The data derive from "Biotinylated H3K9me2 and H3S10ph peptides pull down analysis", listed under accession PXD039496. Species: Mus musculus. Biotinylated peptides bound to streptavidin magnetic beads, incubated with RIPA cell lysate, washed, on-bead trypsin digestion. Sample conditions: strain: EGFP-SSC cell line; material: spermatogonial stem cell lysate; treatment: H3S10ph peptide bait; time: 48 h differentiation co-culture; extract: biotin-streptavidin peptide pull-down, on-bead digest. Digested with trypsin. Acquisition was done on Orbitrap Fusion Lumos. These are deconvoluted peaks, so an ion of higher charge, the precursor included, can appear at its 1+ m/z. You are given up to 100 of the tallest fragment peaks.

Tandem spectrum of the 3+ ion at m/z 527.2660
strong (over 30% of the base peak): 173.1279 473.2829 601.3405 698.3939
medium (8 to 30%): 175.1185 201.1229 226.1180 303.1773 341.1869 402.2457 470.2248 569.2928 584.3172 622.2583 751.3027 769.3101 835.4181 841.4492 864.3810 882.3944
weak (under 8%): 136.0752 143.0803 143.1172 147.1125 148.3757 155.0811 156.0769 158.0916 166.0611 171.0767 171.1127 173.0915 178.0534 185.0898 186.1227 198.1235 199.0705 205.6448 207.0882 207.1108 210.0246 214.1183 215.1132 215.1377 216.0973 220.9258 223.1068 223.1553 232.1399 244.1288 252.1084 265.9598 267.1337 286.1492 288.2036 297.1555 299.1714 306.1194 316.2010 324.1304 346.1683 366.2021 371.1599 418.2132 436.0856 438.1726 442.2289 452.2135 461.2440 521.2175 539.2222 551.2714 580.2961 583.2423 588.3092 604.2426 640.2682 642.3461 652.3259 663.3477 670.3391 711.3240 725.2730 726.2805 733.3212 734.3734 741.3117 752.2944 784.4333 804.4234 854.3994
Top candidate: GEHNTTELPQAVAGR
Reliability: 99%
Alternative assignments: -
Molecular formula: C65H106N22O24
Monoisotopic mass: 1578.7750 Da
Precursor mass error: +0.7 ppm
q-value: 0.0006
Source protein: Suppressor of SWI4 1 homolog (Ppan, Q91YU8)
Protein positions: 246-260
Termini: one end was not made by the enzyme
Assigned peaks: y1 = 175.1185 | y2 = 232.1399 | y3 = 303.1773 | y4 = 402.2457 | y5 = 473.2829 | y6 = 601.3405 | y7 = 698.3939 | b3 = 324.1304 | b4 = 438.1726 | b5 = 539.2222 | b6 = 640.2682 | b7 = 769.3101 | b8 = 882.3944 | y1-NH3 = 158.0916 | y2-NH3 = 215.1132 | y3-NH3 = 286.1492 | y6-NH3 = 584.3172 | y7-NH3 2+ = 341.1869 | b3-H2O = 306.1194 | b6-H2O = 622.2583 | b7-H2O = 751.3027 | b8-H2O = 864.3810 | a7 = 741.3117 | a8 = 854.3994 | internal AV-CO = 143.1172 | internal AV = 171.1127 | internal PQ-CO = 198.1235 | internal NT = 216.0973 | internal PQ = 226.1180 | internal HN = 252.1084 | internal PQA = 297.1555 | internal QAV = 299.1714